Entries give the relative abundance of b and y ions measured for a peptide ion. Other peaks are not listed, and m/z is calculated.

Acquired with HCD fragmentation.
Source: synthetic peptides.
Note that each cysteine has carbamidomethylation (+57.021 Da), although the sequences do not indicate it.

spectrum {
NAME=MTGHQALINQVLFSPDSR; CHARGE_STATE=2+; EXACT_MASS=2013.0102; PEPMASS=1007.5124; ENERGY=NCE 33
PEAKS
175.1190[0.34] (y1)
262.1510[1.00] (y2)
427.1758[0.37] (b4)
474.2307[0.28] (y4)
555.2344[0.50] (b5)
561.2627[0.28] (y5)
626.2715[0.48] (b6)
708.3311[0.26] (y6)
739.3556[0.19] (b7)
821.4152[0.31] (y7)
852.4396[0.17] (b8)
1048.5422[0.15] (y9)
1162.5851[0.66] (y10)
1275.6692[0.54] (y11)
1388.7533[0.42] (y12)
1459.7904[0.84] (y13)
1587.8489[0.37] (y14)
}

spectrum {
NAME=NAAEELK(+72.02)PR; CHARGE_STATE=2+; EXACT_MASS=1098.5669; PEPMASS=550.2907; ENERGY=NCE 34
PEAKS
175.1190[0.17] (y1)
186.0873[0.51] (b2)
257.1244[0.30] (b3)
272.1717[0.37] (y2)
293.1896[0.01] (y4 2+)
386.1670[0.04] (b4)
472.2878[0.30] (y3)
515.2096[0.03] (b5)
585.3719[0.40] (y4)
714.4145[0.56] (y5)
843.4570[0.85] (y6)
914.4942[1.00] (y7)
985.5313[0.06] (y8)
}

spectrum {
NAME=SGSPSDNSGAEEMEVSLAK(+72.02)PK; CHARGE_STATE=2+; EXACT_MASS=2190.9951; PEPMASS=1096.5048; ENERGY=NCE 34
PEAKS
147.1128[0.33] (y1)
244.1656[1.00] (y2)
444.2816[0.41] (y3)
515.3188[0.29] (y4)
628.4028[0.25] (y5)
715.4349[0.37] (y6)
814.5033[0.28] (y7)
943.5459[0.28] (y8)
980.9620[0.20] (y18 2+)
1203.6289[0.31] (y10)
1332.6715[0.33] (y11)
1460.7301[0.30] (y13)
}

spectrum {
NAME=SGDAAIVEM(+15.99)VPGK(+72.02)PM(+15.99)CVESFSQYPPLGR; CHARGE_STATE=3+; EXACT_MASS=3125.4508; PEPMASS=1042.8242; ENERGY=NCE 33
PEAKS
175.1190[0.16] (y1)
232.1404[0.20] (y2)
260.0877[0.12] (b3)
331.1248[0.09] (b4)
402.1619[0.18] (b5)
442.2773[0.17] (y4)
515.2460[0.07] (b6)
539.3300[1.00] (y5)
614.3144[0.09] (b7)
702.3933[0.67] (y6)
}

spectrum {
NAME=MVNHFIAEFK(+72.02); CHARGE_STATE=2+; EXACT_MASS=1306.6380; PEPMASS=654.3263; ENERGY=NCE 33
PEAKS
110.0706[0.47] (imm(H))
231.1162[0.42] (b2)
345.1591[0.19] (b3)
482.2180[0.33] (b4)
482.2504[0.43] (y7 2+)
495.2449[0.23] (y3)
539.2719[0.63] (y8 2+)
566.2820[0.75] (y4)
588.8060[0.31] (y9 2+)
629.2864[0.69] (b5)
679.3661[0.64] (y5)
742.3705[0.38] (b6)
813.4076[0.70] (b7)
826.4345[1.00] (y6)
963.4935[0.52] (y7)
1077.5364[0.67] (y8)
}

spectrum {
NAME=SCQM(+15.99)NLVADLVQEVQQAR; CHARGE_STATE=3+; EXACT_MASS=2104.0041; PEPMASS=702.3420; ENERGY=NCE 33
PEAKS
175.1190[0.51] (y1)
246.1561[0.13] (y2)
374.2146[0.16] (y3)
376.1285[0.02] (b3)
429.7250[0.03] (y7 2+)
502.2732[0.26] (y4)
601.3416[0.37] (y5)
730.3842[0.48] (y6)
858.4428[1.00] (y7)
957.5112[0.31] (y8)
1070.5953[0.03] (y9)
1185.6222[0.08] (y10)
1256.6593[0.10] (y11)
}

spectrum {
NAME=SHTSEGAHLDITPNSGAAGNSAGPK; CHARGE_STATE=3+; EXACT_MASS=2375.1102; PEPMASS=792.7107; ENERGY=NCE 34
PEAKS
225.0982[0.92] (b2)
244.1656[0.11] (y2)
301.1870[0.15] (y3)
326.1459[0.19] (b3)
372.2242[0.10] (y4)
404.1726[0.20] (b8 2+)
413.1779[0.03] (b4)
459.2562[0.10] (y5)
460.7147[0.04] (b9 2+)
518.2281[0.64] (b10 2+)
542.2205[0.04] (b5)
564.2756[0.23] (y13 2+)
573.2991[0.06] (y6)
574.7702[0.16] (b11 2+)
599.2420[0.04] (b6)
614.7994[0.04] (y14 2+)
625.2940[0.08] (b12 2+)
630.3206[0.31] (y7)
670.2791[0.19] (b7)
701.3577[0.31] (y8)
772.3948[0.19] (y9)
807.3380[0.11] (b8)
829.4163[0.34] (y10)
853.9265[0.03] (y18 2+)
902.4164[0.04] (b19 2+)
916.4483[0.45] (y11)
917.9557[0.03] (y20 2+)
920.4221[0.07] (b9)
982.4771[0.03] (y21 2+)
1030.4912[0.24] (y12)
1035.4490[0.22] (b10)
1076.5168[0.07] (y23 2+)
1127.5439[1.00] (y13)
1148.5331[0.16] (b11)
1228.5917[0.18] (y14)
1249.5808[0.20] (b12)
1341.6757[0.06] (y15)
1456.7026[0.08] (y16)
}

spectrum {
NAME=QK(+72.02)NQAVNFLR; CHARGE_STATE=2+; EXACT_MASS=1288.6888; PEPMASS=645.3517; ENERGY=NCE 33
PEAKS
175.1190[1.00] (y1)
288.2030[0.05] (y2)
329.1819[0.10] (b2)
435.2714[0.06] (y3)
443.2249[0.04] (b3)
549.3143[0.18] (y4)
648.3828[0.17] (y5)
847.4785[0.13] (y7)
961.5214[0.53] (y8)
1161.6375[0.05] (y9)
}

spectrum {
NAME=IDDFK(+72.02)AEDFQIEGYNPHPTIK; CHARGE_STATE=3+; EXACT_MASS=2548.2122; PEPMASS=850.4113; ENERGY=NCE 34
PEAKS
147.1128[0.17] (y1)
229.1183[0.27] (b2)
260.1969[0.12] (y2)
298.1818[0.03] (y5 2+)
344.1452[0.62] (b3)
346.7081[0.07] (y6 2+)
361.2445[0.07] (y3)
458.2973[1.00] (y4)
491.2137[0.09] (b4)
595.3562[0.22] (y5)
691.3297[0.16] (b5)
692.4090[0.72] (y6)
762.3668[0.19] (b6)
806.4519[0.18] (y7)
829.9123[0.09] (y14 2+)
891.4094[0.07] (b7)
969.5153[0.17] (y8)
1006.4364[0.22] (b8)
1026.5367[0.85] (y9)
1153.5048[0.05] (b9)
1155.5793[0.75] (y10)
1268.6633[0.51] (y11)
1281.5634[0.07] (b10)
1396.7219[0.11] (y12)
1543.7904[0.08] (y13)
1658.8173[0.08] (y14)
1787.8599[0.07] (y15)
1858.8970[0.05] (y16)
}

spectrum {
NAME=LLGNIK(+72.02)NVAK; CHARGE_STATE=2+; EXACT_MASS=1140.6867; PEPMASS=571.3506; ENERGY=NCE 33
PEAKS
147.1128[0.13] (y1)
218.1499[0.10] (y2)
227.1754[0.26] (b2)
284.1969[0.04] (b3)
317.2183[0.04] (y3)
372.7343[0.02] (y6 2+)
398.2398[0.05] (b4)
431.2613[0.16] (y4)
511.3239[0.02] (b5)
514.8086[0.02] (y9 2+)
631.3774[0.35] (y5)
744.4614[0.16] (y6)
858.5043[0.10] (y7)
915.5258[1.00] (y8)
1028.6099[0.17] (y9)
}